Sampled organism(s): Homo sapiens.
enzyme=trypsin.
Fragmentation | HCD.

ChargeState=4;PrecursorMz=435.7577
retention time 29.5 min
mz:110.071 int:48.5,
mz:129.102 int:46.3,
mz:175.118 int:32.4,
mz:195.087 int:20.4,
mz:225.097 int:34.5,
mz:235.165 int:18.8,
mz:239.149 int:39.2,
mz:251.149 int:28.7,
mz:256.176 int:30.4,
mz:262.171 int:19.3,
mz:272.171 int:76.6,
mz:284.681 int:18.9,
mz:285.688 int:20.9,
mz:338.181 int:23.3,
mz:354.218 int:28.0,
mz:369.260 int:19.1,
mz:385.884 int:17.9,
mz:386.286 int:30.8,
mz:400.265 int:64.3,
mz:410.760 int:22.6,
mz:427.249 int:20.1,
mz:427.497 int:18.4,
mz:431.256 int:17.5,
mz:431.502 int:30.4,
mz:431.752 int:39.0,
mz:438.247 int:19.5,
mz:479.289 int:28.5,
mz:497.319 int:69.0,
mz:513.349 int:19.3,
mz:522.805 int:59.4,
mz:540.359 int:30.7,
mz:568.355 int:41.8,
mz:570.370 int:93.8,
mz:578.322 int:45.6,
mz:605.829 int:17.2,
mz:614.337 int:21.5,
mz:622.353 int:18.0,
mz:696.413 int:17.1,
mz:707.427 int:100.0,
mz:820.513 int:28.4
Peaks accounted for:
- 175.12: y1 +R
- 272.17: y2 +P
- 400.27: y3 +K
- 513.35: y4 +I
- 570.37: y5 +G
- 285.69: y5++
- 707.43: y6 +H
- 354.22: y6++
- 820.51: y7 +L
- 410.76: y7++
- 479.29: y8++ +H
- 522.81: y9++ +S
- 622.35: y11++ +AQ
- 256.18: b2 +VR
- 369.26: b3 +L
- 497.32: b4 +Q
- 568.36: b5 +A
- 284.68: b5++
- 696.41: b6 +Q
- 614.34: b11++
- 578.32: y10-NH3++
- 239.15: b2-NH3
- 605.83: b11-NH3++
- 540.36: a5
- 431.26: prec-H2O++++
- 431.50: prec-NH3++++
- 195.09: int HG
- 225.10: int SH
- 251.15: int HL
- 338.18: int SHL
- 110.07: imm(H)
- 431.75: prec-NH3++++ M+1
Proposed peptide: VRLQAQSHLHGIKPR
Chance of being right: 99%
Mods: none
Chemical formula: C76H130N28O19
Source protein: Mitochondrial brown fat uncoupling protein 1 (UCP1, P25874)
Protein positions: 139-153